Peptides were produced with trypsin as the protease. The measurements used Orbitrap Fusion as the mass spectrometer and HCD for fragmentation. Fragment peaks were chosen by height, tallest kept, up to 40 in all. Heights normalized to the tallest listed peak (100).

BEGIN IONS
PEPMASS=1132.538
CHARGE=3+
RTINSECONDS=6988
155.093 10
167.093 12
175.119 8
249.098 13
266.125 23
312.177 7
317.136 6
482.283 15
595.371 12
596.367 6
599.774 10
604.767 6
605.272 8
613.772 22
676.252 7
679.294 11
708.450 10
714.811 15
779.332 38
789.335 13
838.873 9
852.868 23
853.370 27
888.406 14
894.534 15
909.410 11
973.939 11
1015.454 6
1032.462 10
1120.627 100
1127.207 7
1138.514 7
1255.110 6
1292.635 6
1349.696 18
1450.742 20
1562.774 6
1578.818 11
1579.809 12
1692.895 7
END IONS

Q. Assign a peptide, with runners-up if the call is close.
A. HQC(cam)SYLVGSH(cam)MAEFLQTGGDPEWLLGLHR
Reliability: 0.90
Other possibilities: none close

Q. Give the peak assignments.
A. {"y1": 175.119, "b2-NH3": 249.098, "b2": 266.125, "y2": 312.177, "y4": 482.283, "y5": 595.371, "b10-H2O++": 604.767, "b10-H2O++ M+1": 605.272, "b10++": 613.772, "b5": 676.252, "b11++": 679.294, "y6": 708.450, "b12++": 714.811, "b13++": 779.332, "b6": 789.335, "b14++": 852.868, "b14++ M+1": 853.370, "b7": 888.406, "y7": 894.534, "b15++": 909.410, "b17-NH3++": 1015.454, "b9": 1032.462, "y9": 1120.627, "y12": 1349.696, "y13": 1450.742, "y14": 1578.818, "y14 M+1": 1579.809}